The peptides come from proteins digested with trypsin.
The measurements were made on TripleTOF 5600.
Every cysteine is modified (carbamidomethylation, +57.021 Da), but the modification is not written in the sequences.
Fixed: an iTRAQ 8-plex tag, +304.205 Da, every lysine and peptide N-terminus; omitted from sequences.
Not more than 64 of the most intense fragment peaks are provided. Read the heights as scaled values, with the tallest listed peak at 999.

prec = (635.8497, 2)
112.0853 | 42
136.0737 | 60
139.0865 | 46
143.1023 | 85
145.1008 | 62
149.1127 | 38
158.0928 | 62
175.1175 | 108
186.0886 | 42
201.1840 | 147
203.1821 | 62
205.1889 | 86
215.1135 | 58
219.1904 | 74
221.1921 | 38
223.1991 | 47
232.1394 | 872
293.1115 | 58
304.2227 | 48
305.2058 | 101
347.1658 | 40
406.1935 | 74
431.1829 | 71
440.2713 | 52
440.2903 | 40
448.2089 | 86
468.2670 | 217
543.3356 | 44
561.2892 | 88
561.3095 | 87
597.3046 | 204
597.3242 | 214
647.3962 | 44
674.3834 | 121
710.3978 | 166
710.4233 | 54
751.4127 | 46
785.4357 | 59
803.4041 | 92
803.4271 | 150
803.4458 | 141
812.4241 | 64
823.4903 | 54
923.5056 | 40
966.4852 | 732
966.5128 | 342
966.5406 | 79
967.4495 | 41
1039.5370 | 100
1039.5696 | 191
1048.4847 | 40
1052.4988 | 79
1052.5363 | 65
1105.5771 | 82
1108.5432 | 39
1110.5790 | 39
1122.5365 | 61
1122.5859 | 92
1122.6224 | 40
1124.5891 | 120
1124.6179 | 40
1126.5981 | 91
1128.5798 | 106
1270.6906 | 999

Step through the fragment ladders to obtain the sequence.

Precursor m/z 635.8497, charge 2+, neutral mass 1269.685 Da.

The y ions, taken from the C-terminus, build up from water plus a proton (19.018):
y1 175.1175: +156.0997 = R
y2 232.1394: +57.0219 = G
y3 347.1658: +115.0264 = D
y4 448.2089: +101.0431 = T
y5 561.2892: +113.0803 = L/I
y6 674.3834: +113.0942 = L/I
y7 803.4271: +129.0437 = E
End of the y ladder to MH+: 467.27 = Y with the terminal +304.21

b ladder from the N-terminus, baseline proton = 1.007:
b1 468.2670: +467.2597 = Y with the terminal +304.21
b2 597.3242: +129.0572 = E
b3 710.3978: +113.0736 = L/I
b4 823.4903: +113.0925 = L/I
b6 1039.5696: +216.0793 = perhaps D + T, or E + S (order unknown)
MH+ - H2O - last b ion: 213.11 = perhaps G + R, or N + V (order unknown)

Peptide: YEILTDGR | calculated mass: 1269.687 Da. Telling L from I takes more than these masses.

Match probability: 0.99
Ion assignments: 1270.6906: p, 232.1394: y2, 468.2670: b1, 597.3242: b2, 1039.5696: b6, 710.3978: b3, 803.4271: y7, 674.3834: y6, 175.1175: y1, 561.2892: y5, 448.2089: y4, 431.1829: y4-NH3, 158.0928: y1-NH3, 136.0737: imm. Y, 215.1135: y2-NH3, 823.4903: b4, 112.0853: imm. R-NH3, 347.1658: y3